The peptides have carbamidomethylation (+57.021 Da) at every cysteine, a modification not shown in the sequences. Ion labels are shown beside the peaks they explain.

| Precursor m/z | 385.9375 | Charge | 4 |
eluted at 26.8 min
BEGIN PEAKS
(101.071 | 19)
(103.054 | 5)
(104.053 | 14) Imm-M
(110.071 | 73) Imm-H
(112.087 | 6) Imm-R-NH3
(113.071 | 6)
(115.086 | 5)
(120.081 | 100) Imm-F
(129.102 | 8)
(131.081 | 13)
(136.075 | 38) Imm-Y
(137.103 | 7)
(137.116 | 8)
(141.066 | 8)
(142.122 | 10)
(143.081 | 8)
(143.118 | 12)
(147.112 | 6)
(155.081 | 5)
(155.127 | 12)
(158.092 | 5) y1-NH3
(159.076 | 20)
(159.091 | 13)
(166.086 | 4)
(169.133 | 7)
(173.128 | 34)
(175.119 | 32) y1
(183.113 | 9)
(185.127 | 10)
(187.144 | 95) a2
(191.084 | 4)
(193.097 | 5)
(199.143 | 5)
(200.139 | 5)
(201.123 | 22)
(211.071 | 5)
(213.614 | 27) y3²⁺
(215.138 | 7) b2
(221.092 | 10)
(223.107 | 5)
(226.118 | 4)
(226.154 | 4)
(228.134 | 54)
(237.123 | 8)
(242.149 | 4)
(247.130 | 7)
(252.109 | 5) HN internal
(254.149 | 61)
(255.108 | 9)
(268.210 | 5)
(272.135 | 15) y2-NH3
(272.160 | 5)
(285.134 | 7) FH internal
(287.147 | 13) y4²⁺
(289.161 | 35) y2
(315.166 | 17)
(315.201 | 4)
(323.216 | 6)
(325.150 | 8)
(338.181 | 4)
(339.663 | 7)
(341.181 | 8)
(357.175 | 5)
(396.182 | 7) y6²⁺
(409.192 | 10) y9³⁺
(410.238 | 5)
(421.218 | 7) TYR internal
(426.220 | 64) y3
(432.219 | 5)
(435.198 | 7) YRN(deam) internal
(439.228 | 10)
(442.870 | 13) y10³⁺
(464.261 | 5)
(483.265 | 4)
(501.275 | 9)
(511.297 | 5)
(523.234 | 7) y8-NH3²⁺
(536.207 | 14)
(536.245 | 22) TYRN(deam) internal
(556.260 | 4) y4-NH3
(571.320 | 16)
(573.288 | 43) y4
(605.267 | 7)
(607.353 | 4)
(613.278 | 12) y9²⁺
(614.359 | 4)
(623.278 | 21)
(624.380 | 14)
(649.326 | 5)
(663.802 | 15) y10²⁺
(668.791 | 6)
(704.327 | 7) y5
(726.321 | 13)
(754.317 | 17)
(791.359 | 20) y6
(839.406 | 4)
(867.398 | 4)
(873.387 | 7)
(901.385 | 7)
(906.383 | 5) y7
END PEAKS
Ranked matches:
  TLTYRN(deam)SMFHNR, probability 0.99
PTMs: deamidation on N6
Formula: C66H101N21O20S
Calculated monoisotopic mass: 1539.7252 Da
Error: -2.8 ppm
Protein's organism: Homo sapiens
Neutral mass: 1539.721 Da

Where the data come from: The sample was obtained from Homo sapiens. Conditions of this sample: strain: HEK293; material: cells; extract: total proteome; method: SILAC labelling; fraction: 01. Digestion protease: trypsin. Fragmented by HCD.